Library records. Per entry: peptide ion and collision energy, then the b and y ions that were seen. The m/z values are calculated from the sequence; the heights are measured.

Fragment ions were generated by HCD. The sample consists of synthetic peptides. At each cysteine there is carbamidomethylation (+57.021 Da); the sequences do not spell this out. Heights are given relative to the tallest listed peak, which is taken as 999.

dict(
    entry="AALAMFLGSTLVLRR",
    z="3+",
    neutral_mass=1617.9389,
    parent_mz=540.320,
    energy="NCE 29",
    data={143.081: (116, "b2"), 175.119: (67, "y1"), 256.166: (212, "b3"), 327.203: (81, "b4"), 422.772: (18, "y7^2"), 451.283: (183, "y8^2"), 458.243: (14, "b5"), 507.825: (191, "y9^2"), 581.359: (459, "y10^2"), 605.312: (9, "b6"), 646.879: (891, "y11^2"), 682.398: (999, "y12^2"), 738.940: (534, "y13^2"), 774.458: (64, "y14^2"), 901.558: (7, "y8")}
)

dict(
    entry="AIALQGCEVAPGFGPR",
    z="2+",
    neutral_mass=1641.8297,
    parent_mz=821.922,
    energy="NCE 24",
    data={175.119: (56, "y1"), 185.128: (160, "b2"), 256.166: (464, "b3"), 272.172: (25, "y2"), 329.193: (132, "y3"), 369.250: (208, "b4"), 497.308: (104, "b5"), 533.283: (47, "y5"), 554.330: (38, "b6"), 630.336: (999, "y6"), 637.801: (143, "y12^2"), 694.343: (196, "y13^2"), 701.373: (528, "y7"), 729.862: (125, "y14^2"), 800.441: (235, "y8"), 843.403: (79, "b8"), 929.484: (153, "y9"), 942.471: (134, "b9"), 1013.508: (219, "b10"), 1089.515: (123, "y10"), 1146.536: (722, "y11"), 1167.583: (47, "b12"), 1274.595: (303, "y12"), 1387.679: (61, "y13"), 1458.716: (48, "y14")}
)

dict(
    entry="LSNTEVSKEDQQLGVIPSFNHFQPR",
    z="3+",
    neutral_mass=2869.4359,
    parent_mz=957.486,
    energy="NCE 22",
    data={175.119: (10, "y1"), 201.123: (13, "b2"), 272.172: (92, "y2"), 315.166: (11, "b3"), 342.682: (10, "y5^2"), 399.704: (6, "y6^2"), 400.230: (38, "y3"), 416.214: (26, "b4"), 473.238: (11, "y7^2"), 545.257: (66, "b5"), 547.299: (42, "y4"), 565.281: (730, "y9^2"), 616.294: (12, "b11^2"), 621.823: (227, "y10^2"), 644.325: (85, "b6"), 680.323: (138, "b12^2"), 684.358: (27, "y5"), 699.867: (65, "y12^2"), 731.357: (26, "b7"), 736.865: (131, "b13^2"), 756.410: (67, "y13^2"), 765.376: (381, "b14^2"), 798.401: (32, "y6"), 814.910: (577, "b15^2"), 820.439: (21, "y14^2"), 859.452: (19, "b8"), 871.452: (301, "b16^2"), 884.468: (46, "y15^2"), 941.982: (22, "y16^2"), 945.469: (24, "y7"), 988.495: (17, "b9"), 1006.503: (31, "y17^2"), 1032.501: (34, "y8"), 1103.521: (28, "b10"), 1114.066: (64, "y19^2"), 1129.554: (999, "y9"), 1162.579: (18, "b21^2"), 1163.601: (62, "y20^2"), 1228.122: (12, "y21^2"), 1231.580: (23, "b11"), 1236.114: (9, "b22^2"), 1242.638: (110, "y10"), 1300.143: (36, "b23^2"), 1341.706: (11, "y11"), 1359.639: (23, "b12"), 1398.728: (63, "y12"), 1511.812: (12, "y13"), 1529.744: (9, "b14"), 1628.813: (47, "b15"), 1741.897: (65, "b16")}
)

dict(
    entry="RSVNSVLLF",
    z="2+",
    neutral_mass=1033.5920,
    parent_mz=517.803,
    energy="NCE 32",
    data={166.086: (270, "y1"), 272.646: (30, "b5^2"), 279.170: (190, "y2"), 322.180: (54, "b6^2"), 378.722: (14, "b7^2"), 457.252: (18, "b4"), 544.284: (247, "b5"), 643.352: (614, "b6"), 756.436: (999, "b7"), 869.520: (239, "b8")}
)